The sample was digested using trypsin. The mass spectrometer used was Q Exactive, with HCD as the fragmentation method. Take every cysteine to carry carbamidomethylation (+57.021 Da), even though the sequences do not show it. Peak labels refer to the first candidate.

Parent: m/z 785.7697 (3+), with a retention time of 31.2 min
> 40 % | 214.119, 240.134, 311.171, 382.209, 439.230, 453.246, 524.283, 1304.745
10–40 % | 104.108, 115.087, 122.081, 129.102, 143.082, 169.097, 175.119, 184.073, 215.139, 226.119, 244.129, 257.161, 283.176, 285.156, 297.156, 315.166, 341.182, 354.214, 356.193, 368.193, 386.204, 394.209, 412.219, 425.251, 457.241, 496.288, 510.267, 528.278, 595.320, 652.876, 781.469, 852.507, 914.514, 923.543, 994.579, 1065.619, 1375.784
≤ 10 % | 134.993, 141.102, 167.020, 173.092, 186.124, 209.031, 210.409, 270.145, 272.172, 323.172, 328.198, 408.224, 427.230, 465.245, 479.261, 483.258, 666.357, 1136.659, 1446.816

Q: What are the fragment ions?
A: [(175.119, "y1"), (272.172, "y2"), (781.469, "y8"), (852.507, "y9"), (923.543, "y10"), (994.579, "y11"), (1065.619, "y12"), (1136.659, "y13"), (1304.745, "y15"), (652.876, "y15²⁺"), (1375.784, "y16"), (1446.816, "y17"), (914.514, "y22²⁺"), (143.082, "b2"), (214.119, "b3"), (285.156, "b4"), (386.204, "b5"), (457.241, "b6"), (528.278, "b7"), (368.193, "b5-H2O"), (439.230, "b6-H2O"), (510.267, "b7-H2O"), (115.087, "a2"), (186.124, "a3"), (257.161, "a4"), (141.102, "int(AP-CO)"), (169.097, "int(AP)"), (173.092, "int(AT)"), (226.119, "int(AAT-H2O)"), (240.134, "int(AAP)"), (244.129, "int(AAT)"), (311.171, "int(AAPA)"), (315.166, "int(AAAT)"), (341.182, "int(TAAP)"), (382.209, "int(PAAAA)"), (453.246, "int(PAAAAA)")]

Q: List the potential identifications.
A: AAAATAAPAAAAAAPAAAAAAPAAAAKPR, confident, 99%